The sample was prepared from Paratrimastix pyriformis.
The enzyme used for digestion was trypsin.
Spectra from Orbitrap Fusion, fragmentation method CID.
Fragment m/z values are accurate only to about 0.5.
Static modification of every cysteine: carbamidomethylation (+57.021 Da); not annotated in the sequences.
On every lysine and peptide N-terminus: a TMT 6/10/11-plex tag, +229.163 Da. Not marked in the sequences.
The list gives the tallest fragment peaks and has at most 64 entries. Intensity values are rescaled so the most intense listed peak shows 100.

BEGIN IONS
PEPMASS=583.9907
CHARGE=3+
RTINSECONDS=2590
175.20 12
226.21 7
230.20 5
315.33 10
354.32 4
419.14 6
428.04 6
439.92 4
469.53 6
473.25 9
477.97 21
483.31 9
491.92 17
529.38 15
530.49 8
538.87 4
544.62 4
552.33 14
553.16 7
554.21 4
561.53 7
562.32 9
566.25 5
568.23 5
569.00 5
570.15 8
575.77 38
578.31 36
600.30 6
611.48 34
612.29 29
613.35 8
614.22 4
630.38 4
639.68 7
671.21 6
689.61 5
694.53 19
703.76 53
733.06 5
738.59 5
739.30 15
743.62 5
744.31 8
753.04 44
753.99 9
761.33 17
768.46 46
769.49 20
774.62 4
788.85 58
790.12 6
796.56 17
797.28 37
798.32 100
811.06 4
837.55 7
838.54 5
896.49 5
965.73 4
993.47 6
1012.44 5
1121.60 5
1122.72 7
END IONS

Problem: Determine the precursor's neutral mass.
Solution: (m/z − 1.00728) × 3 = 1748.950 Da.

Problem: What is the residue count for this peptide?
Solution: It contains 15 residues.

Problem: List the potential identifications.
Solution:
1. GGERPQQPAAPSVAR [99%]

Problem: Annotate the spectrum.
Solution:
y1 175.20
b4^2 315.33
b3 473.25
b7^2 491.92
y5 529.38
y11-18^2 552.33
y11^2 561.53
b9^2 575.77
precursor-18^3 578.31
y6 600.30
b10^2 611.48
y12^2 639.68
b12-18^2 694.53
b12^2 or y13^2 703.76
b13^2 753.04
y8 768.46
y8 isotope 769.49
b14^2 788.85
b6-17 837.55
y9 896.49
y11 1121.60

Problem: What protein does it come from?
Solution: Thioesterase superfamily (PAPYR_768, A0ABQ8UXB0), residues 152 to 166.